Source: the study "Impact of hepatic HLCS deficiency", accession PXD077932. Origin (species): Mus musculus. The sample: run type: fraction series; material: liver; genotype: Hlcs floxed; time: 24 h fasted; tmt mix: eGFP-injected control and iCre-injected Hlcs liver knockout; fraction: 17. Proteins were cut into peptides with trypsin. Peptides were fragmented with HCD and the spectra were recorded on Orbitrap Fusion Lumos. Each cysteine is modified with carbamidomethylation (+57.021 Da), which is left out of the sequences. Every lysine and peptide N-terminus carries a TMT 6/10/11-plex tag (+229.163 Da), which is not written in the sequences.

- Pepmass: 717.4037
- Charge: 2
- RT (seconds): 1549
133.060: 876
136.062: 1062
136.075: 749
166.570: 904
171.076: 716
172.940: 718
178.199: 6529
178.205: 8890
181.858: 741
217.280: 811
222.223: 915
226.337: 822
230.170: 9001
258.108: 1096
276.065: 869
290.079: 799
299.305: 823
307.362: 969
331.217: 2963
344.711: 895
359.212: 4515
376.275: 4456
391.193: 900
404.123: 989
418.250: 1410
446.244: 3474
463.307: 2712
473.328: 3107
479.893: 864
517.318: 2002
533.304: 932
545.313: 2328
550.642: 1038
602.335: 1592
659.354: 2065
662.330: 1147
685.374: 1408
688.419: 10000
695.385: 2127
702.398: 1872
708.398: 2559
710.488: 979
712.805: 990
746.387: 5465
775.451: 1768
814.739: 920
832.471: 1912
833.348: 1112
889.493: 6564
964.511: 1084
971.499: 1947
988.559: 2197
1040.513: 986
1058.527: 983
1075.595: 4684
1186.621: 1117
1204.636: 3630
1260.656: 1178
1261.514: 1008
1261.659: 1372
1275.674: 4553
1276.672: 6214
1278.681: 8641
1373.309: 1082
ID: ESVGGSPQSK
Chance of being right: 0.99
Alternatives: none
Modifications: only the fixed ones | Calculated mass: 1432.7928 Da | Share of listed intensity explained: 49% | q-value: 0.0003 | From protein: Dematin (Dmtn, Q9WV69) | Location: 151-160 | Taxon: Mus musculus | Precursor neutral mass: 1432.793 Da | Residues the ladder does not order: P7-Q8
Assignments:
230.170 → cleaved tag
331.217 → a1
359.212 → b1
376.275 → y1
418.250 → a2
446.244 → b2
463.307 → y2
517.318 → a3
545.313 → b3
602.335 → b4
659.354 → b5
688.419 → y4
708.398 → parent-H2O^2
746.387 → b6
775.451 → y5
832.471 → y6
889.493 → y7
971.499 → b8
988.559 → y8
1040.513 → b9-H2O
1058.527 → b9
1075.595 → y9